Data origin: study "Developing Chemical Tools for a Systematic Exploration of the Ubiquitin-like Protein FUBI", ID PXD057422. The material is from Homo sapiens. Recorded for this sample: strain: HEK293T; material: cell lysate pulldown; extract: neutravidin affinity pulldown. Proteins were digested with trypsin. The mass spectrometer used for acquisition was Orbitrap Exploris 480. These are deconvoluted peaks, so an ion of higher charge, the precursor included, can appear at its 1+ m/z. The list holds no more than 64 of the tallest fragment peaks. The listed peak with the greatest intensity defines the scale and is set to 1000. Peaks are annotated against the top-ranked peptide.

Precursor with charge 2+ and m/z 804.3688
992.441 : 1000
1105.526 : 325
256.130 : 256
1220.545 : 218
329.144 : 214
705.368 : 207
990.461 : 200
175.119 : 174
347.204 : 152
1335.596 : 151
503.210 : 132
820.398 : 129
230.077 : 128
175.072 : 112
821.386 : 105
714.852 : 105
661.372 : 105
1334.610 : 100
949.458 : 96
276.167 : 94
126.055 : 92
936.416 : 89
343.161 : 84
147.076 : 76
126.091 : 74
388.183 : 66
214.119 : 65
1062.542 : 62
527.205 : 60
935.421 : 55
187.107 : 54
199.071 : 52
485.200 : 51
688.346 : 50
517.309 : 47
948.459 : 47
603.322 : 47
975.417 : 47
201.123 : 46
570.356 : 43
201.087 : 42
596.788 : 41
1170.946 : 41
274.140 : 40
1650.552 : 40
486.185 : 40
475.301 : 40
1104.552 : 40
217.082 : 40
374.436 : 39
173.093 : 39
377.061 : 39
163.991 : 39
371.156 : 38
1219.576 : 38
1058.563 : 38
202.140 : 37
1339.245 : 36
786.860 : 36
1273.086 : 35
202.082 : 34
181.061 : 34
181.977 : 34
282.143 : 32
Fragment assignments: imm. K(ac)-NH3 at 126.091; a2 at 147.076; b2 at 175.072; b3-H2O at 256.130; b3 at 274.140; internal-VNN[Deamidated] at 329.144; b4-NH3 at 371.156; b4 at 388.183; b5-H2O at 485.200; b5-NH3 at 486.185; b5 at 503.210; y9 at 1105.526; y10 at 1220.545
Best candidate: SSVNN[Deamidated]QPSMK[Acetyl]EESK (0.50)
Precursor neutral mass: 1606.723 Da